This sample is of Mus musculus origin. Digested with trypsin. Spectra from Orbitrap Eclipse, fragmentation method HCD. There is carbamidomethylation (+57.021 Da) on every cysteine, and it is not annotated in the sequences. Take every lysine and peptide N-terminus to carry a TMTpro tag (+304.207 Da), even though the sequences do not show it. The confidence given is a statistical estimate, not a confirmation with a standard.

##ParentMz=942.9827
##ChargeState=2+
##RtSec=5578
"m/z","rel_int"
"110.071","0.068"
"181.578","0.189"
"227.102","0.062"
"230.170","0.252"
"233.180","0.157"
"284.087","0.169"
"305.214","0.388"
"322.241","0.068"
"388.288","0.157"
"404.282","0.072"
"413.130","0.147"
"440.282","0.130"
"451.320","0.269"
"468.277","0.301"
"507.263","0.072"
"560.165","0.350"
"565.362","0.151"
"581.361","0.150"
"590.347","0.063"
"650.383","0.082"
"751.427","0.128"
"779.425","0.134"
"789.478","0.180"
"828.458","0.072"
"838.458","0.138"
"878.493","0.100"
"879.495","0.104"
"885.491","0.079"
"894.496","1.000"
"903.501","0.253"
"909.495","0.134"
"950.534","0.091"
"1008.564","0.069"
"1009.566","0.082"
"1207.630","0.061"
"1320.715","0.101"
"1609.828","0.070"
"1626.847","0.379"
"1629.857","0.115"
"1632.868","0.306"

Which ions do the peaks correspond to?
y1 +K at 451.320 | y2 +N at 565.362 | y4 +GE at 751.427 | y5 +S at 838.458 | y6 +A at 909.495 | y7 +V at 1008.564 | b1 +Y at 468.277 | b2 +L at 581.361 | b3-H3PO4 at 650.383 | b4-H3PO4 at 779.425 | b5-H3PO4 at 878.493 | a1 at 440.282 | tag ion at 305.214 | b5-H3PO4 isotope at 879.495 | y7 isotope at 1009.566

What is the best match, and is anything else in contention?
YLS[Phospho]EVASGENK, probability 0.99